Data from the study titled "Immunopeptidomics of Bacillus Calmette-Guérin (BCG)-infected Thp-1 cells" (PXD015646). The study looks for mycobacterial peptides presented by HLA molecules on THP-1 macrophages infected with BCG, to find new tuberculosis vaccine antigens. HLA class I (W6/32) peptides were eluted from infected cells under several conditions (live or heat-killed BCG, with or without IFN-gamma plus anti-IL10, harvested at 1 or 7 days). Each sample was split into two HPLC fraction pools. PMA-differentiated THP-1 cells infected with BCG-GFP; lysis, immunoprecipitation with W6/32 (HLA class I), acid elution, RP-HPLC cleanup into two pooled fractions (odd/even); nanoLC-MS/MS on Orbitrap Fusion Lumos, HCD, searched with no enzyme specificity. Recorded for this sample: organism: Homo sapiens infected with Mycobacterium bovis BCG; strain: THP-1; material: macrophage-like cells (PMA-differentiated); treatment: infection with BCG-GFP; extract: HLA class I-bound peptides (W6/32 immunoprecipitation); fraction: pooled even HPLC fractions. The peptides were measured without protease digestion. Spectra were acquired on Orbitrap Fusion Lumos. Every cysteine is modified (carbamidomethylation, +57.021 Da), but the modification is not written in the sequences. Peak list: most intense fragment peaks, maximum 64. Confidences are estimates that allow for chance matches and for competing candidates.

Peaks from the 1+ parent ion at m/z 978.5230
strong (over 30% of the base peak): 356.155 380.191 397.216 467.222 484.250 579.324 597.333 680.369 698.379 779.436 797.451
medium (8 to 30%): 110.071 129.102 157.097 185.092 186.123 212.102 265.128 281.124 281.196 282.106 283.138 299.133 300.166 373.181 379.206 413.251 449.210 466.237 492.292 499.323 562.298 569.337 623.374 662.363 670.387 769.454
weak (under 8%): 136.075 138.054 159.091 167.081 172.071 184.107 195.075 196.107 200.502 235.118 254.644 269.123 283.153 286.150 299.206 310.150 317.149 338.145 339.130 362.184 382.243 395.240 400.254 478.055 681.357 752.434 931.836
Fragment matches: Y immonium 136.075, a2+ 157.097, internal NG 172.071, internal PN-CO 184.107, b2+ 185.092, internal GK 186.123, internal PN 212.102, internal PNG 269.123, b3+ 299.133, internal GKL 299.206, internal NGK 300.166, b4-H2O+ 338.145, b4-NH3+ 339.130, b4+ 356.155, internal PNGK 397.216, internal GKLT 400.254, internal NGKL 413.251, b5-H2O+ 466.237, b5-NH3+ 467.222, b5+ 484.250, a6+ 569.337, b6-H2O+ 579.324, b6+ 597.333, y5+ 623.374, a7+ 670.387, b7-H2O+ 680.369, b7-NH3+ 681.357, b7+ 698.379, a8+ 769.454, b8-H2O+ 779.436, b8+ 797.451
Proposed peptide: SPNGKLTVY
Assignment confidence: firm
Also possible: n/a
Modifications: none
Formula: C44H71N11O14
Mass error: -2.5 ppm
Protein: Beta-arrestin-1 (ARRB1, P49407)
Location: 13-21
Observed mass: 977.516 Da
Residues whose order the peaks leave open: S1-P2